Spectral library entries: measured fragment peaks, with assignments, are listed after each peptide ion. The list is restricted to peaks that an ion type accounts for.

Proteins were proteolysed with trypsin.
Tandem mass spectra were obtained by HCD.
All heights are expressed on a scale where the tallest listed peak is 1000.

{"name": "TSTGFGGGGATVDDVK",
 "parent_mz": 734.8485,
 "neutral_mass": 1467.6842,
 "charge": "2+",
 "peak_list": [[147.112,140,"y1"],[159.076,41,"int(TG)"],[161.092,60,"a2"],[171.076,164,"b2-H2O"],[177.101,49,"int(GF-CO)"],[189.086,176,"b2"],[205.096,42,"int(GF)"],[246.180,269,"y2"],[306.143,47,"int(TGF)"],[329.142,43,"b4-H2O"],[476.231,256,"y4"],[575.305,132,"y5"],[631.805,77,"y14-H2O 2+"],[676.349,137,"y6"],[747.391,55,"y7"],[861.430,204,"y9"],[918.453,379,"y10"],[975.471,1000,"y11"],[1122.540,197,"y12"],[1179.559,228,"y13"]]}
Certainty: secure

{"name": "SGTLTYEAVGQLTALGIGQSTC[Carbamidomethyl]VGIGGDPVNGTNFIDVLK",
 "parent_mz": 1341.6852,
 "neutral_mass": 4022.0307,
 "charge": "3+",
 "peak_list": [[260.196,137,"y2"],[442.228,86,"b5-H2O"],[460.242,98,"b5"],[474.293,329,"y4"],[587.377,120,"y5"],[605.294,92,"b6-H2O"],[658.864,104,"y12 2+"],[734.335,102,"b7-H2O"],[734.450,105,"y6"],[805.376,263,"b8-H2O"],[823.386,183,"b8"],[848.496,121,"y7"],[904.441,199,"b9-H2O"],[922.443,221,"b9"],[1006.554,362,"y9"],[1107.539,125,"b11"],[1120.600,430,"y10"],[1220.619,192,"b12"],[1259.639,59,"y25 2+"],[1299.700,113,"y12-NH3"],[1303.661,60,"b13-H2O"],[1316.721,1000,"y12"],[1374.686,59,"b14-H2O"],[1431.741,115,"y13"],[1487.760,103,"b15-H2O"],[1488.776,262,"y14"],[1528.773,112,"y15-NH3"],[1545.794,770,"y15"],[1658.873,98,"y16"],[1715.907,384,"y17"],[1814.964,98,"y18"]]}
Certainty: secure

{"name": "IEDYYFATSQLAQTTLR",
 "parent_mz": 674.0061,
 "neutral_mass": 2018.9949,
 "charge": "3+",
 "peak_list": [[175.119,145,"y1"],[215.139,215,"a2"],[216.097,97,"int(SQ)"],[243.134,183,"b2"],[251.102,66,"int(DY-CO)"],[279.097,80,"int(DY)"],[288.203,43,"y2"],[299.137,79,"int(YY-CO)"],[311.140,57,"int(YF)"],[327.133,56,"int(YY)"],[358.159,147,"b3"],[389.251,87,"y3"],[408.140,90,"int(EDY)"],[442.159,113,"int(DYY)"],[456.769,48,"y8-H2O 2+"],[474.202,52,"int(YYF)"],[490.297,260,"y4"],[493.228,57,"a4"],[521.227,52,"b4"],[571.203,50,"int(EDYY)"],[589.232,49,"int(DYYF)"],[600.347,47,"y5-H2O"],[601.336,84,"y5-NH3"],[618.357,431,"y5"],[656.295,59,"a5"],[671.385,48,"y6-H2O"],[684.284,95,"b5"],[689.393,1000,"y6"],[802.477,551,"y7"],[831.350,86,"b6"],[902.396,72,"b7"],[913.515,52,"y8-NH3"],[930.536,179,"y8"],[1017.566,169,"y9"],[1118.615,85,"y10"]]}
Certainty: secure